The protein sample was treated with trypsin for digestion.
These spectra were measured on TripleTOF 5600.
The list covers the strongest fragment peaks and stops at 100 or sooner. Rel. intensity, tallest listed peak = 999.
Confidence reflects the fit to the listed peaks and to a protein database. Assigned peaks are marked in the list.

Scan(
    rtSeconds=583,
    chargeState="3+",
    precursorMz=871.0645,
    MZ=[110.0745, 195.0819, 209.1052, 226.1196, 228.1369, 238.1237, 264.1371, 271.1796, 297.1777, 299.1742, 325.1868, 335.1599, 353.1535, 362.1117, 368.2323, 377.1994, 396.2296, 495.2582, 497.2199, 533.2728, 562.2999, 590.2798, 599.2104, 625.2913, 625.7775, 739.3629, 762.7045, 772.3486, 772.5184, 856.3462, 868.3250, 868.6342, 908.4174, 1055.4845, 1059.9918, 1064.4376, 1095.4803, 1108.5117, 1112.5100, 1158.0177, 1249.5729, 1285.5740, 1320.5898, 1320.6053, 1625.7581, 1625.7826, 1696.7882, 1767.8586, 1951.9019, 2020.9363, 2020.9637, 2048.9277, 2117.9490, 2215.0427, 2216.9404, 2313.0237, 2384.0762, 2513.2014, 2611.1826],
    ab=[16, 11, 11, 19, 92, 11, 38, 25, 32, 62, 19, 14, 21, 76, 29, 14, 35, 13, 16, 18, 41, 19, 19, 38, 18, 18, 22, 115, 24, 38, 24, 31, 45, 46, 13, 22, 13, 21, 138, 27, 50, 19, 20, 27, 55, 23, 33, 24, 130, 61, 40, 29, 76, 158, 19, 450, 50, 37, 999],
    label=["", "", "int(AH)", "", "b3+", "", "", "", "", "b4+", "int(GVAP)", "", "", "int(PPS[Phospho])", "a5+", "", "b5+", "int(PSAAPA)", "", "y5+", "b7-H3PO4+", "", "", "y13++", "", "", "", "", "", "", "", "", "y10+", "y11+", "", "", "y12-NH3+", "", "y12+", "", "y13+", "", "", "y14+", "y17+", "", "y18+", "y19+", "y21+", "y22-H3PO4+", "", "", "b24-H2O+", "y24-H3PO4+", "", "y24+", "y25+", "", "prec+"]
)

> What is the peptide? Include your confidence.
AGVAPPS[Phospho]PSAAPAHAHGFGGSSSGPGFR - 95%

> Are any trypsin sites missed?
No, none.

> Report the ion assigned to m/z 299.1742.
The ion observed at m/z 299.1742 is b4+. It represents the first 4 residues (AGVA), charge 1+.

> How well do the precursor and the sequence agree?
The error is -1.8 ppm relative to the theoretical m/z of 871.0661.

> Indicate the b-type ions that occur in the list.
b3, b4 and b5.